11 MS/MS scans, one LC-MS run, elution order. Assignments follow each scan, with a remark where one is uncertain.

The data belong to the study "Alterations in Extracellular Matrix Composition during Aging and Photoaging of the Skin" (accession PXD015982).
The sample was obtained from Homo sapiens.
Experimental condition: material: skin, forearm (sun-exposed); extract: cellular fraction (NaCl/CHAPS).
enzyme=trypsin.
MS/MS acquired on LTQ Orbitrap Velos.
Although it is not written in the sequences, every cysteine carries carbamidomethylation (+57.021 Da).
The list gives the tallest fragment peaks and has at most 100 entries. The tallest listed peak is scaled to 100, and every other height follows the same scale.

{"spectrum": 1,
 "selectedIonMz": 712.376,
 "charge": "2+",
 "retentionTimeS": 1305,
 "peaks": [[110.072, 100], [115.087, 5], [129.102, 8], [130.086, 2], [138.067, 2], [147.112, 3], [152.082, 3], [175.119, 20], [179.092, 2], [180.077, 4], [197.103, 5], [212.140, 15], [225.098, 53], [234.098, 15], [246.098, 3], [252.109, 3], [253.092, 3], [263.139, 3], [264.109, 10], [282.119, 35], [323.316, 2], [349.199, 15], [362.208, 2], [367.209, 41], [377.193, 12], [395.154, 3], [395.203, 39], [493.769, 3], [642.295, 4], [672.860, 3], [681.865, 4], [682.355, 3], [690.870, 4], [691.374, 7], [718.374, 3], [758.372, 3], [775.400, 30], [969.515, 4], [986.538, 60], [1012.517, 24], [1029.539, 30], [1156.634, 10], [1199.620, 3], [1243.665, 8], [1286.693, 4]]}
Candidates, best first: {"HSGIPRGQ(+0.98)ASSAVR": "60%", "another sequence or form": "40%"}
Neutral mass: 1422.737 Da
Explained peaks:
m/z 110.072: immonium H
m/z 175.119: y1+
m/z 197.103: a2+
m/z 225.098: b2+
m/z 264.109: b3-H2O+
m/z 282.119: b3+
m/z 367.209: a4+
m/z 377.193: b4-H2O+
m/z 395.203: b4+
m/z 758.372: y8-H2O+
m/z 1012.517: y10-NH3+
m/z 1029.539: y10+

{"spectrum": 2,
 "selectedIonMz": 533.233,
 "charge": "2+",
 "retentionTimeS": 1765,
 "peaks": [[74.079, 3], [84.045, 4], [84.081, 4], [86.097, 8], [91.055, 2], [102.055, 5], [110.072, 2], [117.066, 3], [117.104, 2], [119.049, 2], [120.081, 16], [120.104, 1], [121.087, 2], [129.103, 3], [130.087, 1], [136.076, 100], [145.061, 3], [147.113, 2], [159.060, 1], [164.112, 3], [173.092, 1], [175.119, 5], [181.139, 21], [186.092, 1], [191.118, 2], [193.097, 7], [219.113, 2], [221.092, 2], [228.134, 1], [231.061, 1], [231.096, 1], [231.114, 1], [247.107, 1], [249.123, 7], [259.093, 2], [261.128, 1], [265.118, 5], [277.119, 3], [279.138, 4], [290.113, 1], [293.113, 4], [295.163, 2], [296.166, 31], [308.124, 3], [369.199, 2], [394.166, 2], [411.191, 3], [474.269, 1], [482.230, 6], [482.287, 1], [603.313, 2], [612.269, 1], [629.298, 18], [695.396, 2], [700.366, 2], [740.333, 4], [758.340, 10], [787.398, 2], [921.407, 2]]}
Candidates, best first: {"SGYEFADDR(+6.02)": "99%"}
Modified residues: a heavy SILAC label on R9
Bonds covered: 7 of 8
Neutral mass: 1064.451 Da
Order taken from the database: S1-G2
Explained peaks:
m/z 84.045: immonium E-H2O
m/z 102.055: immonium E
m/z 117.066: a2+
m/z 120.081: immonium F
m/z 136.076: immonium Y
m/z 145.061: b2+
m/z 164.112: y1-NH3+
m/z 181.139: y1+
m/z 191.118: int FA-CO
m/z 193.097: int GY-CO
m/z 219.113: int FA
m/z 221.092: int GY
m/z 231.061: int DD
m/z 249.123: int EF-CO
m/z 265.118: int YE-CO
m/z 277.119: int EF
m/z 279.138: y2-NH3+
m/z 290.113: b3-H2O+
m/z 293.113: int YE
m/z 296.166: y2+
m/z 308.124: b3+
m/z 394.166: y3-NH3+
m/z 411.191: y3+
m/z 482.230: y4+
m/z 612.269: y5-NH3+
m/z 629.298: y5+
m/z 740.333: y6-H2O+
m/z 758.340: y6+
m/z 921.407: y7+

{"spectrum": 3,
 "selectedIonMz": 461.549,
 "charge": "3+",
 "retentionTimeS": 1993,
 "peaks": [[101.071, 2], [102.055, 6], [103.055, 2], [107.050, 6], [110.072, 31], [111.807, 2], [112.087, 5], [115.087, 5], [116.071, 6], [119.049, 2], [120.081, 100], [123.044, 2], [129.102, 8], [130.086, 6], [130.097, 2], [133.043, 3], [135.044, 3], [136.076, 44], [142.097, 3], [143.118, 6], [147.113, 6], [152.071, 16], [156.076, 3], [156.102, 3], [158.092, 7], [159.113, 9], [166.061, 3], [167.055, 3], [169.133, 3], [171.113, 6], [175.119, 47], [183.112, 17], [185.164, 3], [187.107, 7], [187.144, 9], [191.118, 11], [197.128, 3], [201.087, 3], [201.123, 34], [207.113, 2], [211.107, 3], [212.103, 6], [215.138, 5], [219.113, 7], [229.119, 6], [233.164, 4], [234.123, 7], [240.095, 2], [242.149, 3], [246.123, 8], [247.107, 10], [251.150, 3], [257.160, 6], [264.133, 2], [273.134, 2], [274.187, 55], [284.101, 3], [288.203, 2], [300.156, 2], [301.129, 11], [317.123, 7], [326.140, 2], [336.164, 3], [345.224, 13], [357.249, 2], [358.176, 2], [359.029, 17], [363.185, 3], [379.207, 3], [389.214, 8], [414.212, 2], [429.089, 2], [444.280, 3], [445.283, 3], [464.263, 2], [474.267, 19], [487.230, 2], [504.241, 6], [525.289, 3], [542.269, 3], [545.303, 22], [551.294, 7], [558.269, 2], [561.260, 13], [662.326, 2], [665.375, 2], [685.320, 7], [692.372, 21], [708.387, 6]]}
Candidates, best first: {"YH(+15.99)LGAYTGDDVR": "30%", "another sequence or form": "70%"}
Neutral mass: 1381.625 Da
Explained peaks:
m/z 110.072: immonium H
m/z 112.087: immonium R-NH3
m/z 136.076: immonium Y
m/z 158.092: y1-NH3+
m/z 175.119: y1+
m/z 242.149: int LGA
m/z 257.160: y2-NH3+
m/z 274.187: y2+
m/z 317.123: b2+
m/z 389.214: y3+
m/z 487.230: b4+
m/z 504.241: y4+
m/z 558.269: b5+
m/z 561.260: y5+

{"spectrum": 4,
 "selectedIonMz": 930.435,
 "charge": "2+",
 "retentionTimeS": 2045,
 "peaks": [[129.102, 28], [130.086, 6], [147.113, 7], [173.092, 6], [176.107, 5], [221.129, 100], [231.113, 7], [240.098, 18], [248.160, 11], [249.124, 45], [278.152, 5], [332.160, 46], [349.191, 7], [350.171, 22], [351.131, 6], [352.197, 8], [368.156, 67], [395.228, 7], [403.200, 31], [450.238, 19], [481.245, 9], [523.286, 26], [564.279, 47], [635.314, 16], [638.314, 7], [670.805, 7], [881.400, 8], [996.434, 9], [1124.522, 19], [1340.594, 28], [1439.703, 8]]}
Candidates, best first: {"TFTAVSEKDDQDGAFTK": "99%"}
Modified residues: none
Bonds covered: 11 of 16
Neutral mass: 1858.855 Da
Order taken from the database: T1-F2, A4-V5, S6-E7, D10-Q11, G13-A14
Explained peaks:
m/z 129.102: y1-H2O+
m/z 130.086: y1-NH3+
m/z 147.113: y1+
m/z 173.092: int TA
m/z 221.129: a2+
m/z 231.113: b2-H2O+
m/z 248.160: y2+
m/z 249.124: b2+
m/z 332.160: b3-H2O+
m/z 350.171: b3+
m/z 395.228: y3+
m/z 403.200: b4-H2O+
m/z 523.286: y5+
m/z 638.314: y6+
m/z 670.805: y12++
m/z 881.400: y8+
m/z 996.434: y9+
m/z 1124.522: y10+
m/z 1340.594: y12+

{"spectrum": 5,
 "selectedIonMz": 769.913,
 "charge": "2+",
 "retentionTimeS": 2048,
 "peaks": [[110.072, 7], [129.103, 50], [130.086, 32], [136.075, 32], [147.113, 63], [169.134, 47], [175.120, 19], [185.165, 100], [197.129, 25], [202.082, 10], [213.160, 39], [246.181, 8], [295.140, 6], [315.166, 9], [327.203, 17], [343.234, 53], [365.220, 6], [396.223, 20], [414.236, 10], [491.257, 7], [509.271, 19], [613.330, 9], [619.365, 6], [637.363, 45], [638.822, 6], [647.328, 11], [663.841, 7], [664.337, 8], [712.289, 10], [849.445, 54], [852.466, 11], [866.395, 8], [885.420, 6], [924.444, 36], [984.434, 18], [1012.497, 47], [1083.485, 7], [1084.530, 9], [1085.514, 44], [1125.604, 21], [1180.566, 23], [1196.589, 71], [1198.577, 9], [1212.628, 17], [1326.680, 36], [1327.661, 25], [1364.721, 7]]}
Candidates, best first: {"LVNSLYPDGSKPVK + a sodium ion in place of a proton (+21.982 Da) (site open)": "90%"}
Neutral mass: 1537.811 Da
Explained peaks:
m/z 129.103: y1-H2O+
m/z 130.086: y1-NH3+
m/z 136.075: immonium Y
m/z 147.113: y1+
m/z 169.134: int PV-CO
m/z 185.165: a2+
m/z 197.129: int PV
m/z 202.082: int NS
m/z 213.160: b2+
m/z 246.181: y2+
m/z 315.166: int NSL
m/z 327.203: b3+
m/z 343.234: y3+
m/z 396.223: b4-H2O+
m/z 414.236: b4+
m/z 638.822: b12-NH3++
m/z 647.328: b12++
m/z 663.841: y12++
m/z 664.337: y12++ isotope
m/z 849.445: y8+
m/z 924.444: b8+
m/z 1012.497: y9+
m/z 1125.604: y10+
m/z 1196.589: b11+
m/z 1212.628: y11+
m/z 1326.680: y12+

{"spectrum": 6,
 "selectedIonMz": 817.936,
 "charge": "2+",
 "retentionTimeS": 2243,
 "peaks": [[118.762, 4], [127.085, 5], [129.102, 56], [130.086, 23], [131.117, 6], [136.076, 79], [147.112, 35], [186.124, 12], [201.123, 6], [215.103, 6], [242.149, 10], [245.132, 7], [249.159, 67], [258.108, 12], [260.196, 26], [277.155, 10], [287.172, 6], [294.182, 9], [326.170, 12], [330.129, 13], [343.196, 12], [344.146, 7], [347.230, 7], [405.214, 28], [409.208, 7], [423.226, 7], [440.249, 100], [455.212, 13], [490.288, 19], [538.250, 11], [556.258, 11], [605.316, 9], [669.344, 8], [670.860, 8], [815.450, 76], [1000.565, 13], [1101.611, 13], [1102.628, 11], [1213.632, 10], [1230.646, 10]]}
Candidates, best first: {"YLQETGKPLDETLK": "99%"}
Modified residues: none
Bonds covered: 9 of 13
Neutral mass: 1633.857 Da
Order taken from the database: Y1-L2, G6-K7, P8-L9, E11-T12
Explained peaks:
m/z 129.102: y1-H2O+
m/z 130.086: y1-NH3+
m/z 136.076: immonium Y
m/z 147.112: y1+
m/z 186.124: int GK
m/z 242.149: int LQ
m/z 249.159: a2+
m/z 258.108: int QE
m/z 260.196: y2+
m/z 277.155: b2+
m/z 287.172: int TGK
m/z 326.170: int PLD
m/z 405.214: b3+
m/z 455.212: int PLDE
m/z 490.288: y4+
m/z 556.258: int PLDET
m/z 605.316: y5+
m/z 669.344: int PLDETL
m/z 670.860: y12-H2O++
m/z 815.450: y7+
m/z 1000.565: y9+
m/z 1101.611: y10+
m/z 1213.632: y11-NH3+
m/z 1230.646: y11+

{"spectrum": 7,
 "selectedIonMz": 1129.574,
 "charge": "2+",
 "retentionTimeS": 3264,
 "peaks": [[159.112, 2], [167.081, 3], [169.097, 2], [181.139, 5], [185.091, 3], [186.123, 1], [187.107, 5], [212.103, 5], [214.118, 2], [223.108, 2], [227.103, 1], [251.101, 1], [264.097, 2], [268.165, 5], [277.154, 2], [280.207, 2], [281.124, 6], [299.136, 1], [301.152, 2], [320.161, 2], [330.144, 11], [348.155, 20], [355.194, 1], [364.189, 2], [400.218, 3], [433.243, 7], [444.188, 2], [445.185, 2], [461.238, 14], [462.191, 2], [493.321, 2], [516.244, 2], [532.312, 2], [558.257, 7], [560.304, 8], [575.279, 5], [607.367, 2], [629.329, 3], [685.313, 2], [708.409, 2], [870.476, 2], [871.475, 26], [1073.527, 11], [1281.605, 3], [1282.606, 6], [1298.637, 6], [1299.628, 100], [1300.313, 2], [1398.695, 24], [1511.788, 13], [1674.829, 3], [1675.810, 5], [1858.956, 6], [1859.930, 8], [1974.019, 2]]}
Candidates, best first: {"VSVNPSYLVPESDYTNNVVR(+6.02)": "99%"}
Modified residues: a heavy SILAC label on R20
Bonds covered: 13 of 19
Neutral mass: 2257.133 Da
Order taken from the database: V1-S2, V3-N4, P5-S6, P10-E11, S12-D13, N17-V18
Explained peaks:
m/z 159.112: a2+
m/z 167.081: int PS-H2O
m/z 169.097: b2-H2O+
m/z 181.139: y1+
m/z 185.091: int PS
m/z 186.123: int VN-CO
m/z 187.107: b2+
m/z 212.103: int NP
m/z 214.118: int VN
m/z 223.108: int SY-CO
m/z 227.103: int PE
m/z 251.101: int SY
m/z 268.165: b3-H2O+
m/z 277.154: int YL
m/z 280.207: y2+
m/z 281.124: int NPS-H2O
m/z 299.136: int NPS
m/z 301.152: int SVN
m/z 330.144: int PSY-H2O
m/z 348.155: int PSY
m/z 364.189: int SYL
m/z 400.218: b4+
m/z 461.238: int PSYL
m/z 493.321: y4+
m/z 560.304: int PSYLV
m/z 607.367: y5+
m/z 708.409: y6+
m/z 871.475: y7+
m/z 1073.527: y9+
m/z 1281.605: y11-H2O+
m/z 1282.606: y11-NH3+
m/z 1299.628: y11+
m/z 1398.695: y12+
m/z 1511.788: y13+
m/z 1674.829: y14+
m/z 1858.956: y16+

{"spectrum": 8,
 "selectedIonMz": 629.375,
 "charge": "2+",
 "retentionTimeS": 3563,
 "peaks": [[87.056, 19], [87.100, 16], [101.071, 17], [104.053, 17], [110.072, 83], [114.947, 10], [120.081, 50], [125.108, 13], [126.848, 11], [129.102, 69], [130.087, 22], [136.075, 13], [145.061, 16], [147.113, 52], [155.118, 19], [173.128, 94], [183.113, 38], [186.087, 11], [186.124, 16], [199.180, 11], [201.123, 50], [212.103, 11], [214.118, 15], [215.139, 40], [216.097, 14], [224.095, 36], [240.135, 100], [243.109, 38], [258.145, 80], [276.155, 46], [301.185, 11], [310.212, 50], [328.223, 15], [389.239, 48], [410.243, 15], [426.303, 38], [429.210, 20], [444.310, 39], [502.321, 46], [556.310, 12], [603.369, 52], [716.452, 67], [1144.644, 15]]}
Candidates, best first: {"LSGANVLTLIEK": "99%"}
Modified residues: none
Bonds covered: 8 of 11
Neutral mass: 1256.735 Da
Order taken from the database: L1-S2, A4-V6
Explained peaks:
m/z 87.056: immonium N
m/z 129.102: y1-H2O+
m/z 130.087: y1-NH3+
m/z 145.061: int SG
m/z 147.113: y1+
m/z 173.128: a2+
m/z 183.113: b2-H2O+
m/z 186.087: int AN
m/z 186.124: int NV-CO
m/z 201.123: b2+
m/z 214.118: int NV
m/z 215.139: int LT
m/z 216.097: int SGA
m/z 240.135: b3-H2O+
m/z 243.109: int GAN
m/z 258.145: b3+
m/z 276.155: y2+
m/z 310.212: int LTL-H2O
m/z 328.223: int LTL
m/z 389.239: y3+
m/z 502.321: y4+
m/z 603.369: y5+
m/z 716.452: y6+

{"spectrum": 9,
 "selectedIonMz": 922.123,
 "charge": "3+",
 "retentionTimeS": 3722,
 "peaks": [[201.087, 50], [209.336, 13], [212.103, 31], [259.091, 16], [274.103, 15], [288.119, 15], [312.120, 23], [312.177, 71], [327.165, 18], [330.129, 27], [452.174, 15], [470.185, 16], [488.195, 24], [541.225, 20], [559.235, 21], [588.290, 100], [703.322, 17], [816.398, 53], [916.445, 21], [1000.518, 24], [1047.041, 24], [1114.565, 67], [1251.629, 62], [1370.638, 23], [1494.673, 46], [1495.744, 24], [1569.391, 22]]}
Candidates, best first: {"ASAEEAIIGTDVLQDHNAILDFEHR": "90%"}
Modified residues: none
Bonds covered: 10 of 24
Neutral mass: 2763.347 Da
Order taken from the database: A1-E5, I8-D15, A18-I19, F22-E23, H24-R25
Explained peaks:
m/z 201.087: int AE
m/z 212.103: b3-H2O+
m/z 259.091: int EE
m/z 274.103: int GTD
m/z 288.119: int SAE
m/z 312.120: int AEE-H2O
m/z 312.177: y2+
m/z 330.129: int AEE
m/z 470.185: b5-H2O+
m/z 488.195: b5+
m/z 541.225: b6-H2O+
m/z 559.235: b6+
m/z 588.290: y4+
m/z 703.322: y5+
m/z 816.398: y6+
m/z 916.445: precursor-NH3+++
m/z 1000.518: y8+
m/z 1047.041: y18++
m/z 1114.565: y9+
m/z 1251.629: y10+
m/z 1495.744: b15-H2O+

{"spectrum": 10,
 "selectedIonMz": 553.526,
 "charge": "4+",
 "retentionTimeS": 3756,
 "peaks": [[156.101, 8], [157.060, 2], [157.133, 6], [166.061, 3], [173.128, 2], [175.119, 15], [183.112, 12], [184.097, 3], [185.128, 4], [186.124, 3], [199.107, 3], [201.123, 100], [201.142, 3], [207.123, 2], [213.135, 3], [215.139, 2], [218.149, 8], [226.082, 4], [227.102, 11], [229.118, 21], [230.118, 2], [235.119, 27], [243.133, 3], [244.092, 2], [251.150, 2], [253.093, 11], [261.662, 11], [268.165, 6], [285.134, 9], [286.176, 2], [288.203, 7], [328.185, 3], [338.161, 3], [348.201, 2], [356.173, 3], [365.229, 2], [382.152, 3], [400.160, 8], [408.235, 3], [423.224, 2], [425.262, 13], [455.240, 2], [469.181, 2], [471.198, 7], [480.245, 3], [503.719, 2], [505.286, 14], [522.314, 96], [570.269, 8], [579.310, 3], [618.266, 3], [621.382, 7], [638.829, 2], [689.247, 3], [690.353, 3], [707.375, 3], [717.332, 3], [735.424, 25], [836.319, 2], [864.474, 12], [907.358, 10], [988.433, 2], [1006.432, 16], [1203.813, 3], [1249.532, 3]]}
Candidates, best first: {"DLVAFHDFSSDLENVPHLR": "99%"}
Modified residues: none
Bonds covered: 9 of 18
Neutral mass: 2210.075 Da
Order taken from the database: D1-L2, A4-L12
Explained peaks:
m/z 175.119: y1+
m/z 201.123: a2+
m/z 207.123: int PH-CO
m/z 213.135: y3++
m/z 215.139: int LE-CO
m/z 226.082: int EN-H2O
m/z 229.118: b2+
m/z 235.119: int PH
m/z 243.133: int LE
m/z 244.092: int EN
m/z 251.150: int HL
m/z 253.093: int HD
m/z 261.662: y4++
m/z 285.134: int FH
m/z 288.203: y2+
m/z 328.185: b3+
m/z 348.201: int PHL
m/z 356.173: int AFH
m/z 400.160: int FHD
m/z 408.235: y3-NH3+
m/z 425.262: y3+
m/z 455.240: int VAFH
m/z 471.198: int AFHD
m/z 505.286: y4-NH3+
m/z 522.314: y4+
m/z 621.382: y5+
m/z 735.424: y6+
m/z 864.474: y7+

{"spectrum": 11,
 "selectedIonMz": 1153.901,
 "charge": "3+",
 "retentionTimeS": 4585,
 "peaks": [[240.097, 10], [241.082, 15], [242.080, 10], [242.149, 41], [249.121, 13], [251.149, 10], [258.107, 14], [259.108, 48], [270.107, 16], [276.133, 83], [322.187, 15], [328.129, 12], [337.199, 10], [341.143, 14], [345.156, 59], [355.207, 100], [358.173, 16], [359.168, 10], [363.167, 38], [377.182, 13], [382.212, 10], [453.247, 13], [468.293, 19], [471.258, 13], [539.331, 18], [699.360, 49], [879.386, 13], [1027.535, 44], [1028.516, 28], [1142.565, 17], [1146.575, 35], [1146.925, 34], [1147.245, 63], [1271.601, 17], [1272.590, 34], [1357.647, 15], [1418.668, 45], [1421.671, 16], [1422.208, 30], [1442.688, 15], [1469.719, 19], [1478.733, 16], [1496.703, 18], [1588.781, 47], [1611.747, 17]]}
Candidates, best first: {"FQSAAIGALQEASEAYLVGLFEDTNLCAIHAK, carrying a sodium ion in place of a proton (+21.982 Da) at an undetermined site": "40%", "another sequence or form": "60%"}
Neutral mass: 3458.681 Da
Explained peaks:
m/z 242.149: int LQ
m/z 251.149: int IH
m/z 259.108: b2-NH3+
m/z 276.133: b2+
m/z 322.187: int AIH
m/z 337.199: y3-H2O+
m/z 345.156: b3-H2O+
m/z 355.207: y3+
m/z 358.173: int QSAA
m/z 363.167: b3+
m/z 468.293: y4+
m/z 539.331: y5+
m/z 699.360: y6+
m/z 1027.535: y9+
m/z 1142.565: y10+
m/z 1271.601: y11+
m/z 1357.647: y24++
m/z 1418.668: y12+
m/z 1421.671: y26++
m/z 1469.719: y27-NH3++
m/z 1496.703: b15+
m/z 1588.781: y14+